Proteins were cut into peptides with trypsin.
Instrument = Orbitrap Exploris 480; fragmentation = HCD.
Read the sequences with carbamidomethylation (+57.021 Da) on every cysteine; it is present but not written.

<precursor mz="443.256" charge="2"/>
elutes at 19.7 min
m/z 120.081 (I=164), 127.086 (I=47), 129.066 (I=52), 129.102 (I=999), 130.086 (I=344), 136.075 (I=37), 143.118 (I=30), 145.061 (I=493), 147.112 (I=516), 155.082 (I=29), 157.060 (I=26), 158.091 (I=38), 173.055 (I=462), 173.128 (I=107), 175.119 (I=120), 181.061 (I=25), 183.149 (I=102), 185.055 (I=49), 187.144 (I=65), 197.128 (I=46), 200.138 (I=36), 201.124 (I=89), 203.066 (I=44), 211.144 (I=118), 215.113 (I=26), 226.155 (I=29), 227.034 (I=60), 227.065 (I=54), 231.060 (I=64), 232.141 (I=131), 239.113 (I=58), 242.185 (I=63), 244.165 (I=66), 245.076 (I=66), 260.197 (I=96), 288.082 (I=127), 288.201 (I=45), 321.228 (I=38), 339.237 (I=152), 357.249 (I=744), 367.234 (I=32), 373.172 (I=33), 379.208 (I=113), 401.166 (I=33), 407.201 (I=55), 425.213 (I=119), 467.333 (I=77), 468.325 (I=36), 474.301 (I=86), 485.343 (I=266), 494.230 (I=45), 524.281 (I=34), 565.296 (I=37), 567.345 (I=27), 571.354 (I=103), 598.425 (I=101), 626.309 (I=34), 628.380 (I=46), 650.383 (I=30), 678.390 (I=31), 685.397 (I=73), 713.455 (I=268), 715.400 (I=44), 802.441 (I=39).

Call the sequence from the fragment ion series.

The neutral mass of the precursor (m/z 443.256, 2+) is 884.497 Da.

y fragments, read from the C-terminus, starting with one water and one proton (19.018):
y1 147.112: +128.094 = K
y2 260.197: +113.085 = L/I
y3 357.249: +97.052 = P
y4 485.343: +128.094 = K
y5 598.425: +113.082 = L/I
y6 713.455: +115.030 = D
Going from the last y ion to the whole peptide (MH+): 172.05 = a gap, perhaps D + G

b ions in order from the N-terminus, measured from a proton (1.007):
b ion 173.055: +172.048 = a gap, perhaps D + G
b ion 288.082: +115.027 = D
b ion 401.166: +113.084 = L/I
b ion 626.309: +225.143 = a gap, perhaps K + P
From the last b ion to the whole peptide (MH+, less water): 241.19 = a gap, perhaps K + L/I

That gives [172.048]DLKPLK; these steps do not settle the rest. L stands for leucine or isoleucine, which have the same mass.

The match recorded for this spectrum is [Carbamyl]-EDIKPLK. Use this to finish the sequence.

172.048 Da is [Carbamyl]-E, whose residues add up to 172.048.
The whole peptide comes to 884.497 Da, against 884.497 measured.

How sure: fairly high
Fragment annotation: 129.10 is y1-H2O, 357.25 is y3, 147.11 is y1, 145.06 is a1, 173.06 is b1, 130.09 is y1-NH3, 713.46 is y6, 485.34 is y4, 339.24 is y3-H2O, 288.08 is b2, 211.14 is int. PL, 183.15 is int. PL-CO, 598.43 is y5, 260.20 is y2, 467.33 is y4-H2O, 242.19 is y2-H2O, 626.31 is b5, 373.17 is a3, 401.17 is b3, 226.16 is int. KP